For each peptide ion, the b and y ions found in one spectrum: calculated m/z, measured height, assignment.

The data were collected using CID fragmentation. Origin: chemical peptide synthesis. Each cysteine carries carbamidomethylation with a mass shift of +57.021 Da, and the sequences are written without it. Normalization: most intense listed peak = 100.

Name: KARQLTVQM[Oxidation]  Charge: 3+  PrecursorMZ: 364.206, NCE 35
166.053:15% "y1"
178.624:1% "b3^2"
200.139:1% "b2"
242.653:1% "b4^2"
294.112:1% "y2"
299.195:2% "b5^2"
349.719:2% "b6^2"
356.240:1% "b3"
393.180:1% "y3"
399.253:34% "b7^2"
446.239:1% "y7^2"
463.283:100% "b8^2"
481.758:1% "y8^2"
484.299:1% "b4"
494.228:1% "y4"
597.383:1% "b5"
698.431:1% "b6"
735.371:1% "y6"
797.499:1% "b7"

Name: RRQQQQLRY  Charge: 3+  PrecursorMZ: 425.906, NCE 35
157.108:14% "b2^2"
182.081:29% "y1"
221.138:18% "b3^2"
226.137:3% "y3^2"
285.167:27% "b4^2"
290.166:2% "y4^2"
313.210:15% "b2"
338.182:38% "y2"
349.196:23% "b5^2"
354.195:13% "y5^2"
413.226:100% "b6^2"
418.225:12% "y6^2"
441.268:22% "b3"
451.266:64% "y3"
469.768:54% "b7^2"
482.254:5% "y7^2"
560.305:19% "y8^2"
569.327:7% "b4"
579.325:78% "y4"
707.383:21% "y5"
835.442:4% "y6"
963.501:5% "y7"

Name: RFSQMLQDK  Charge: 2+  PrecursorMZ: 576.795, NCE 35
260.137:1% "b4^2"
262.140:33% "y2"
304.177:4% "b2"
325.658:2% "b5^2"
382.200:3% "b6^2"
390.198:12% "y3"
391.209:7% "b3"
425.210:1% "y7^2"
446.229:2% "b7^2"
498.745:1% "y8^2"
503.282:23% "y4"
519.267:26% "b4"
634.323:12% "y5"
650.308:57% "b5"
762.381:2% "y6"
763.392:95% "b6"
849.413:6% "y7"
891.451:100% "b7"
996.482:10% "y8"
1006.477:90% "b8"

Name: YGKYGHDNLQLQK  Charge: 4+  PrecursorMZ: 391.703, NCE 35
138.089:1% "y2^2"
147.113:18% "y1"
175.097:2% "b3^2"
194.631:5% "y3^2"
221.092:2% "b2"
236.115:1% "b6^3"
258.661:27% "y4^2"
274.457:1% "b7^3"
275.171:17% "y2"
285.140:2% "b5^2"
312.472:5% "b8^3"
315.203:14% "y5^2"
349.187:2% "b3"
350.166:17% "b9^3"
372.224:36% "y6^2"
388.255:1% "y3"
405.875:1% "y10^3"
411.182:4% "b7^2"
429.738:2% "y7^2"
430.547:8% "b11^3"
448.574:10% "y11^3"
467.581:2% "y12^3"
468.204:100% "b8^2"
498.267:4% "y8^2"
512.250:1% "b4"
516.314:71% "y4"
524.746:84% "b9^2"
569.272:4% "b5"
588.775:36% "b10^2"
608.309:1% "y10^2"
629.398:1% "y5"
645.317:7% "b11^2"
706.331:1% "b6"
743.441:1% "y6"
821.358:1% "b7"
935.401:1% "b8"

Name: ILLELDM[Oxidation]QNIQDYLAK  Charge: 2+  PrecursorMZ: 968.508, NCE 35
331.234:14% "y3"
340.259:4% "b3"
469.302:24% "b4"
494.297:32% "y4"
582.386:13% "b5"
609.324:53% "y5"
620.306:3% "y10^2"
677.819:5% "y11^2"
697.413:17% "b6"
734.361:5% "y12^2"
737.383:88% "y6"
798.882:26% "y13^2"
844.448:20% "b7"
850.467:33% "y7"
855.424:82% "y14^2"
911.966:8% "y15^2"
964.510:1% "y8"
972.507:4% "b8"
1086.550:25% "b9"
1092.568:39% "y9"
1199.634:66% "b10"
1239.604:37% "y10"
1327.693:33% "b11"
1354.631:100% "y11"
1442.720:33% "b12"
1467.715:62% "y12"
1596.757:16% "y13"
1605.783:31% "b13"
1709.841:6% "y14"
1718.867:35% "b14"
1789.904:14% "b15"

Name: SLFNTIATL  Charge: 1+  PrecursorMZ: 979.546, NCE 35
304.187:1% "y3"
348.192:2% "b3"
417.271:1% "y4"
462.235:7% "b4"
518.318:6% "y5"
563.282:20% "b5"
632.361:9% "y6"
676.366:83% "b6"
747.404:54% "b7"
779.430:20% "y7"
848.451:100% "b8"
892.514:1% "y8"

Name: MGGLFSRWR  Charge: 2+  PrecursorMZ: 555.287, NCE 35
175.119:32% "y1"
189.069:27% "b2"
246.091:100% "b3"
302.669:9% "y4^2"
359.175:30% "b4"
361.198:69% "y2"
375.192:17% "b7^2"
376.204:28% "y5^2"
432.746:14% "y6^2"
461.256:90% "y7^2"
468.231:17% "b8^2"
489.767:70% "y8^2"
506.243:16% "b5"
517.299:23% "y3"
593.275:5% "b6"
604.331:35% "y4"
749.376:94% "b7"
751.400:41% "y5"
864.484:5% "y6"
921.505:4% "y7"
935.456:84% "b8"
978.527:10% "y8"

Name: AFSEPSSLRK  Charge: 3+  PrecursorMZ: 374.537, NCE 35
147.113:1% "y1"
219.113:12% "b2"
252.169:1% "y4^2"
295.685:1% "y5^2"
303.214:1% "y2"
306.145:1% "b3"
344.211:4% "y6^2"
408.732:1% "y7^2"
416.298:1% "y3"
435.187:1% "b4"
452.248:100% "y8^2"
488.248:1% "b9^2"
503.330:1% "y4"
525.783:5% "y9^2"
532.240:1% "b5"
590.362:1% "y5"
619.272:1% "b6"
687.415:1% "y6"
816.457:1% "y7"

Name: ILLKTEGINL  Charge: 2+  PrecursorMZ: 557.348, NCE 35
227.175:40% "b2"
246.145:24% "y2"
285.205:2% "b5^2"
340.259:9% "b3"
359.229:2% "y3"
378.237:1% "b7^2"
416.250:9% "y4"
434.779:4% "b8^2"
444.263:5% "y8^2"
468.354:4% "b4"
491.800:91% "b9^2"
500.806:10% "y9^2"
545.293:4% "y5"
569.402:3% "b5"
646.341:7% "y6"
698.445:17% "b6"
755.466:3% "b7"
774.436:21% "y7"
868.550:63% "b8"
887.520:100% "y8"
982.593:8% "b9"
1000.604:4% "y9"